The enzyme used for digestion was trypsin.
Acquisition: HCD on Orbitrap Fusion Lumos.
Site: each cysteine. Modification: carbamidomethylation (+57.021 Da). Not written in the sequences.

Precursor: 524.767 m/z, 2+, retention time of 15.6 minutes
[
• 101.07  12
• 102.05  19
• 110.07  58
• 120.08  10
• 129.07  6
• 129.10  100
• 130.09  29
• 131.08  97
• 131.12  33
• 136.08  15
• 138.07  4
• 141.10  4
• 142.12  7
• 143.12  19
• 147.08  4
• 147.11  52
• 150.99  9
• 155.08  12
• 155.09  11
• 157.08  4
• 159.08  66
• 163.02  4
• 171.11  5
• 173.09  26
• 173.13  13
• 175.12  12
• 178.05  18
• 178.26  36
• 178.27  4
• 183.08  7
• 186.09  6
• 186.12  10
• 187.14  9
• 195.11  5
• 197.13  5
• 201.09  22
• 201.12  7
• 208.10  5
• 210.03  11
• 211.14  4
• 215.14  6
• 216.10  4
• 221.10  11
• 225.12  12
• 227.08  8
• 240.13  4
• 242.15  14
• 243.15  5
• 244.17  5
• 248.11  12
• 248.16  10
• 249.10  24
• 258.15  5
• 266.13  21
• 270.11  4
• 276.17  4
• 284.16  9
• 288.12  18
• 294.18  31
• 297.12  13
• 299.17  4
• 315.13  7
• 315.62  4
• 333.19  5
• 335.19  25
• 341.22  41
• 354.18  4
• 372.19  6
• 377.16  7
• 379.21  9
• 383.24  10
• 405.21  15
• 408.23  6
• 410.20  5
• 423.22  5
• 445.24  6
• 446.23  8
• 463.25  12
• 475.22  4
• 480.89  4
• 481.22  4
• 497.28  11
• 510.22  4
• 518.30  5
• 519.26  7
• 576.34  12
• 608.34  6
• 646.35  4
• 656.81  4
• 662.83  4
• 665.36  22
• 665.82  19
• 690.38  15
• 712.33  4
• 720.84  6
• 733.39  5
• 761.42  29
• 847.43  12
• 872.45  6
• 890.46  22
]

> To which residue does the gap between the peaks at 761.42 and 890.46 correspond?
The match is glutamate (E): gap 129.04, residue mass 129.04.

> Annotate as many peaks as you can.
101.07 is imm(Q), 102.05 is imm(E), 129.10 is y1-H2O, 130.09 is y1-NH3, 131.08 is a2, 147.11 is y1, 159.08 is b2, 248.16 is y2, 270.11 is b3-H2O, 288.12 is b3, 297.12 is int. EAN-H2O, 299.17 is int. ANL, 315.13 is int. EAN, 335.19 is y3, 445.24 is y4-H2O, 446.23 is y4-NH3, 463.25 is y4, 576.34 is y5, 690.38 is y6, 761.42 is y7, 872.45 is y8-H2O, 890.46 is y8

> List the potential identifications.
SAEANLQSTK - secure, 99%

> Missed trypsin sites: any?
No, none.

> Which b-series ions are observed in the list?
b2 and b3.

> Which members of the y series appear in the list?
y1, y2, y3, y4, y5, y6, y7 and y8.